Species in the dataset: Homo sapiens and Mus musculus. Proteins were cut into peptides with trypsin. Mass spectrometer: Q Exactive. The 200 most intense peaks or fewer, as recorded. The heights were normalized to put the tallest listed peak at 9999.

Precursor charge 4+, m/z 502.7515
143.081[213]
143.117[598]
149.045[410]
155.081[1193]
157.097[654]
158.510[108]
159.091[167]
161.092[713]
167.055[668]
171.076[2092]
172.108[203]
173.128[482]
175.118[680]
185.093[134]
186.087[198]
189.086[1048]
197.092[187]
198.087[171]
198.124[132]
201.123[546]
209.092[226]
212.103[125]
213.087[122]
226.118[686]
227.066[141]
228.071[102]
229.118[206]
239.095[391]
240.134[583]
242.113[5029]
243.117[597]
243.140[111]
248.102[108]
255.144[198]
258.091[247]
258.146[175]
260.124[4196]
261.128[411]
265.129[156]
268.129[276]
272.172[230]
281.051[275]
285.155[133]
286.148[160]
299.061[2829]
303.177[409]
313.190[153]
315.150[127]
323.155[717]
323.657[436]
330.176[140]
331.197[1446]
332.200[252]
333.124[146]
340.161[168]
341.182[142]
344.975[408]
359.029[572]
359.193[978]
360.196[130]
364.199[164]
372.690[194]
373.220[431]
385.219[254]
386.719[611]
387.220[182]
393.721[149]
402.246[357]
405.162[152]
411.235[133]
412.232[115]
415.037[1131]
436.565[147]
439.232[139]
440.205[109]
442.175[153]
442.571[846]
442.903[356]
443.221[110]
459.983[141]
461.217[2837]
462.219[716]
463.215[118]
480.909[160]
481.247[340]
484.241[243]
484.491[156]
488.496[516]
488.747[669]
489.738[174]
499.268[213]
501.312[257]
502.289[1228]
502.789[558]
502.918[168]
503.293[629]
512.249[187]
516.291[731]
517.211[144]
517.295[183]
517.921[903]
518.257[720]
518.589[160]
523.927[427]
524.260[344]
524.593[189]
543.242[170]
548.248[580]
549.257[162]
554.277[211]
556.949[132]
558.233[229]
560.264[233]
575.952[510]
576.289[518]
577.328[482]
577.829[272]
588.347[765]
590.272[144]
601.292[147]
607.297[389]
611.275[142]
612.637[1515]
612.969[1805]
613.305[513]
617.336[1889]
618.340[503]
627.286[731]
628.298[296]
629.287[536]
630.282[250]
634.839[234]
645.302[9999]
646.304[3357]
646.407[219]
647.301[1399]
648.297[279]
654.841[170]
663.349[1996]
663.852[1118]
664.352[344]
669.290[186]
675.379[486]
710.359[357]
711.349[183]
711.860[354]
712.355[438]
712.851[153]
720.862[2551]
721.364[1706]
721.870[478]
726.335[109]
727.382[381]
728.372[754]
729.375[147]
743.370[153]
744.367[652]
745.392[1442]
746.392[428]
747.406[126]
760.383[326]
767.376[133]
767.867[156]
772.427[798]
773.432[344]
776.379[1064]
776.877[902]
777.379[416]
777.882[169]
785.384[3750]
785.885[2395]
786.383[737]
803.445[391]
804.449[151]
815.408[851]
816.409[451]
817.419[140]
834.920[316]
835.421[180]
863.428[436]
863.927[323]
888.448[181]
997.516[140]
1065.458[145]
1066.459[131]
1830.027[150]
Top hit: GPQGVEDGDRPQPSSKTPR, probability 0.99
Mods: none | Formula: C82H134N28O31 | Backbone bonds with an ion: 16 of 18 | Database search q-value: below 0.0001 | Source protein: Corrinoid adenosyltransferase MMAB (MMAB, Q96EY8) | Position in protein: 36-54 | Taxon: Homo sapiens | Stretches of unproven order: P11-Q12, S15-K16
Peaks accounted for:
175.118,y1
272.172,y2
373.220,y3
588.347,y5
675.379,y6
772.427,y7
386.719,y7^2
258.146,y7^3
499.268,y9^2
577.328,y10^2
385.219,y10^3
634.839,y11^2
663.349,y12^2
442.571,y12^3
720.862,y13^2
480.909,y13^3
785.384,y14^2
523.927,y14^3
834.920,y15^2
556.949,y15^3
863.428,y16^2
575.952,y16^3
488.496,y18^4
155.081,b2
340.161,b4
439.232,b5
654.841,y12-NH3^2
711.860,y13-H2O^2
712.355,y13-NH3^2
776.379,y14-H2O^2
265.129,b3-H2O
255.144,a3
411.235,a5
285.155,internal QGV
387.220,y7^2 M+1
442.903,y12^3 M+1
488.747,y18^4 M+1
524.260,y14^3 M+1
524.593,y14^3 M+2
576.289,y16^3 M+1
577.829,y10^2 M+1
663.852,y12^2 M+1
664.352,y12^2 M+2
712.851,y13-NH3^2 M+1
721.364,y13^2 M+1
721.870,y13^2 M+2
773.432,y7 M+1
776.877,y14-H2O^2 M+1
777.379,y14-H2O^2 M+2
777.882,y14-H2O^2 M+3
785.885,y14^2 M+1
786.383,y14^2 M+2
835.421,y15^2 M+1
863.927,y16^2 M+1
Probably mixed in: TSAVPSPC[Carbamidomethyl]GK, charge 2, m/z 502.25; its peaks: b2 189.086, b3 260.124, b4 359.193, y4 461.217, y5 548.248, y6 645.302, y7 744.367, y8 815.408